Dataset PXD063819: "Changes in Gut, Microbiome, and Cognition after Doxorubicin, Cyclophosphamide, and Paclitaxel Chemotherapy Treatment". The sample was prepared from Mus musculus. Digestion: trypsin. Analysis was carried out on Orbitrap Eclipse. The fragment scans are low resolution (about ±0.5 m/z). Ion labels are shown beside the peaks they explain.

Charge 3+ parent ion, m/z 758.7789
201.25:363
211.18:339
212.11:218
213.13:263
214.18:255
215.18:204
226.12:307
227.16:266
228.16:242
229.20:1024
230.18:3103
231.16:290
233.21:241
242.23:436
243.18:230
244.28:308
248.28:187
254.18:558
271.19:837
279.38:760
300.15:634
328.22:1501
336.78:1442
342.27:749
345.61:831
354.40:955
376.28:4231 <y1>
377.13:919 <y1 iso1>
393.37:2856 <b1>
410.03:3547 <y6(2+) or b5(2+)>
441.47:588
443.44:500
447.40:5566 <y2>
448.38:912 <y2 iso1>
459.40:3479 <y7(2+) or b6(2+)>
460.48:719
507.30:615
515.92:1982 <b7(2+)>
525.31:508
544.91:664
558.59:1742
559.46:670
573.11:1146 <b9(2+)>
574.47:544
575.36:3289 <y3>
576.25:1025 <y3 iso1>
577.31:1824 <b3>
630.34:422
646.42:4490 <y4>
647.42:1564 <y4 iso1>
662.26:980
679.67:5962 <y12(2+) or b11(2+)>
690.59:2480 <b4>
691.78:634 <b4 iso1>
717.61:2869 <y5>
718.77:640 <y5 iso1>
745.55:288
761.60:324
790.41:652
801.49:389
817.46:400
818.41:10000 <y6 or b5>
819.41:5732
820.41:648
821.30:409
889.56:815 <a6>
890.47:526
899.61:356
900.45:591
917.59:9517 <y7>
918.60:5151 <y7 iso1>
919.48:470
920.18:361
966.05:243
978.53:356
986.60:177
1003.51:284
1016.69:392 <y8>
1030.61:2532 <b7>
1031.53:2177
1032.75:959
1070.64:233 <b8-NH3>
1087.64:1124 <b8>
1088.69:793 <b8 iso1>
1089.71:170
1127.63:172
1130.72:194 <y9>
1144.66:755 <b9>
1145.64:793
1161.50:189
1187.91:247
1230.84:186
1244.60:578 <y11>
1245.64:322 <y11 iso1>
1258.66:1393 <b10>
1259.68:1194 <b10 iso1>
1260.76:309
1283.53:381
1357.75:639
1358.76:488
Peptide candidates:
* [+229.1629]-YPSLQVIGGNVVTAAQAK[+229.1629], 0.99
Chemical formula: C97[13C]8H174N24[15N]2O29
Calculated monoisotopic mass: 2273.3149 Da
Error: -0.0 ppm
Intensity explained: 66%
Protein match: Inosine-5'-monophosphate dehydrogenase 2 (Impdh2, P24547)
Precursor neutral mass: 2273.315 Da